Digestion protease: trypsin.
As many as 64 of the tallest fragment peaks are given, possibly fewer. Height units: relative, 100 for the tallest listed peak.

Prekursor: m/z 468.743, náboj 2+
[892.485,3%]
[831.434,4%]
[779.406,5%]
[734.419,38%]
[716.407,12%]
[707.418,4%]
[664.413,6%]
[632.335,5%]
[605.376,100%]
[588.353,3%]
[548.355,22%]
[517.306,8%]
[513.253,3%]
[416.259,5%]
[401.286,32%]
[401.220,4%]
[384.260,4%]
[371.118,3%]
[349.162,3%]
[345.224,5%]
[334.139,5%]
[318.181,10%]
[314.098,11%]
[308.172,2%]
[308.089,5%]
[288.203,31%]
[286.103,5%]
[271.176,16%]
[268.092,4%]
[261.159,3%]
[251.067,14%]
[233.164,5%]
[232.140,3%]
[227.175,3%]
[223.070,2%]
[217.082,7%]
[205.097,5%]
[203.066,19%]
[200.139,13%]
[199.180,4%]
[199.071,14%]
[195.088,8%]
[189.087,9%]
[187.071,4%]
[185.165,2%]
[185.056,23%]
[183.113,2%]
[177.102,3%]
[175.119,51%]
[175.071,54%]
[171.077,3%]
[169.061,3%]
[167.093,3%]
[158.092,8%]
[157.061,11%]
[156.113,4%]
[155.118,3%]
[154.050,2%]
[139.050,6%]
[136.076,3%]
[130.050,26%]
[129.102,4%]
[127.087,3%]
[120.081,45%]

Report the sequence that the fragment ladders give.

The neutral mass is 935.471 Da for the 2+ precursor at m/z 468.743.

From a start of water plus a proton (19.018), the y ions read from the C-terminal end:
y1 175.119: +156.101 = R
y2 288.203: +113.084 = L/I
y3 401.286: +113.083 = L/I
y4 548.355: +147.069 = F
y5 605.376: +57.021 = G
y6 734.419: +129.043 = E
Difference between MH+ and the last y ion: 202.06 = a gap consistent with A + M, or C + V, or D + S

Sequence with mass gaps: <202.06>EGFLLR. Mass does not tell L from I, so L stands for either.

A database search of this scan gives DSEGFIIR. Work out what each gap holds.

202.06 = DS (calculated 202.059)
Peptide mass: 935.471 Da (calculated).

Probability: 99%
Explained peaks:
y5: 605.38
a2: 175.07
y1: 175.12
immonium F: 120.08
y6: 734.42
y3: 401.29
y2: 288.20
b2-H2O: 185.06
y4: 548.36
b2: 203.07
y2-NH3: 271.18
int. SE-H2O: 199.07
y6-H2O: 716.41
b3-H2O: 314.10
int. GFI: 318.18
int. SE-CO: 189.09
y1-NH3: 158.09
int. SE: 217.08
int. EGF: 334.14
int. GF: 205.10
int. FI-CO: 233.16
int. EG: 187.07
int. II-CO: 199.18
y3-NH3: 384.26
int. II: 227.18
int. GF-CO: 177.10
y5-NH3: 588.35
b4-H2O: 371.12
int. FI: 261.16
int. EG-H2O: 169.06